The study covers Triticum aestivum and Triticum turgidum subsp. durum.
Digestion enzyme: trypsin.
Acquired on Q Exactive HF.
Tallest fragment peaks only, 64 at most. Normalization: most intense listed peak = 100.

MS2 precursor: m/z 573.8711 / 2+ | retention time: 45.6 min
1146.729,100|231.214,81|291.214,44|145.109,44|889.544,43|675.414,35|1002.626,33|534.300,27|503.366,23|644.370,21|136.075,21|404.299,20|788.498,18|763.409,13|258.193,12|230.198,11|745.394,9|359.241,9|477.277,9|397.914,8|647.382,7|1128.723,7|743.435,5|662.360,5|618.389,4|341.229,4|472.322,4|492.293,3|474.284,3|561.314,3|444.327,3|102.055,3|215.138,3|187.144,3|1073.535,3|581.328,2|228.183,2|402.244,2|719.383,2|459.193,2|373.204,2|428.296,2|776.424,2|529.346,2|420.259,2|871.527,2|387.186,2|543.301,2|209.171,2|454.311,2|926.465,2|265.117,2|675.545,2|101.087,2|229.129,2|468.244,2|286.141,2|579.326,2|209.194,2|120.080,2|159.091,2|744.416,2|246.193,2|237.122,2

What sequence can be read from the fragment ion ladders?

The precursor m/z of 573.8711 at charge 2+ translates to a neutral mass of 1145.728 Da.

In the y series, reading runs from the C-terminus and begins at water plus a proton (19.018):
y1 291.214: +272.196 = K(+144.10)
y2 404.299: +113.085 = L/I
y3 503.366: +99.067 = V
y4 618.389: +115.023 = D
y5 675.414: +57.025 = G
y6 788.498: +113.084 = L/I
y7 889.544: +101.046 = T
Going from the last y ion to the whole peptide (MH+): 257.19 = L/I with the terminal +144.10

b series read N-terminus first; origin at a proton (1.007):
b1 258.193: +257.186 = L/I with the terminal +144.10
b2 359.241: +101.048 = T
b3 472.322: +113.081 = L/I
b4 529.346: +57.024 = G
b5 644.370: +115.024 = D
b6 743.435: +99.065 = V
Difference between MH+ less water and the last b ion: 385.29 = a gap that fits K(+144.10) + L/I (order open)

The assignment is [iTRAQ4plex]-ITIGDVLK[iTRAQ4plex], and calculation gives its mass as 1145.726 Da. The steps do not tell L from I, so the letters chosen there are not shown by the ladders.

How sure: 99%
Fragment ions:
* 291.214 = y1
* 404.299 = y2
* 503.366 = y3
* 618.389 = y4
* 675.414 = y5
* 788.498 = y6
* 889.544 = y7
* 258.193 = b1
* 359.241 = b2
* 472.322 = b3
* 529.346 = b4
* 644.370 = b5
* 743.435 = b6
* 871.527 = y7-H2O
* 341.229 = b2-H2O
* 454.311 = b3-H2O
* 230.198 = a1
* 444.327 = a3
* 1146.729 = prec
* 286.141 = internal IGD
* 387.186 = internal TIGD
* 145.109 = cleaved tag
Likely interfering peptide: [iTRAQ4plex]-LFSSTTYELGGEK[iTRAQ4plex] (3+), giving y2 420.259, y3 477.277, b3 492.293, y4 534.300, b4 579.326, y5 647.382, y6 776.424